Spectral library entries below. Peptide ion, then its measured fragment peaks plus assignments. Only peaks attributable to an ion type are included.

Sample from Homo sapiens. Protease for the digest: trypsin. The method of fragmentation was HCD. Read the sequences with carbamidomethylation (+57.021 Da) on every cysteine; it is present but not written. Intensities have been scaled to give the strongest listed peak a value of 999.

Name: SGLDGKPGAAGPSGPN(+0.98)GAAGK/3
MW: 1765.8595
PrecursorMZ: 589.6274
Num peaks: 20
127.087 78 internal PG-CO
129.102 999 y1-H2O
130.086 135 y1-NH3
147.113 136 y1
155.082 407 internal PG
185.092 116 internal PS
186.124 285 y2-H2O
204.135 260 y2
213.088 137 internal PN(+0.98)
226.119 241 internal PGA
258.145 113 b3
275.171 380 y3
297.155 117 internal PGAA
403.231 245 y5
428.711 431 y10^2
615.308 416 y7
672.333 281 y8
759.361 440 y9
856.411 259 y10
1209.585 225 y15
Confidence: 0.99